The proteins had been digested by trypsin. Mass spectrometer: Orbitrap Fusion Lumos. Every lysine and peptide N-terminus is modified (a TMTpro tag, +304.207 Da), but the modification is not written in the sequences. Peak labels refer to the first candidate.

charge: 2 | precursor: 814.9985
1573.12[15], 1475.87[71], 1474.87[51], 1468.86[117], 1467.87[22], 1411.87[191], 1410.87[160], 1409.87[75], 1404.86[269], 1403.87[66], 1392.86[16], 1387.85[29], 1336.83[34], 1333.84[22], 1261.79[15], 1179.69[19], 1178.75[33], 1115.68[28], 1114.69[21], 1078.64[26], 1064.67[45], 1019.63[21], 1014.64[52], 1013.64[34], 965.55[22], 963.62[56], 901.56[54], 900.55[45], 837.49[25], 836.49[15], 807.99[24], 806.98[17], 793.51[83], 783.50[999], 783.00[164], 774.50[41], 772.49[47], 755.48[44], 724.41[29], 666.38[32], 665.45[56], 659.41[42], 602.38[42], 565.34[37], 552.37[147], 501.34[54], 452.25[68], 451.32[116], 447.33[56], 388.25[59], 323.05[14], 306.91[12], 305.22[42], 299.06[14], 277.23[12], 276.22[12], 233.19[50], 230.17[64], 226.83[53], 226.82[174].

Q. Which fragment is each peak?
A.
451.32	y1 +K
552.37	y2 +T
665.45	y3 +I
793.51	y4 +Q
963.62	y6 +GI
1064.67	y7 +T
452.25	b1 +M[Oxidation]
565.34	b2 +I
666.38	b3 +T
836.49	b5 +GI
388.25	y4-H2O++
501.34	b2-CH4SO
602.38	b3-CH4SO
659.41	b4-CH4SO
772.49	b5-CH4SO
900.55	b6-CH4SO
1013.64	b7-CH4SO
1114.69	b8-CH4SO
783.00	prec-CH4SO++
305.22	cleaved tag
1115.68	b8-CH4SO iso1

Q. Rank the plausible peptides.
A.
1. M[Oxidation]ITGIQITK (high)

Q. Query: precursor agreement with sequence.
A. The mass error is -0.2 ppm, as the calculated m/z is 814.9987.

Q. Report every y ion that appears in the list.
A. y1, y2, y3, y4, y6 and y7.

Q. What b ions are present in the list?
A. b1, b2, b3 and b5.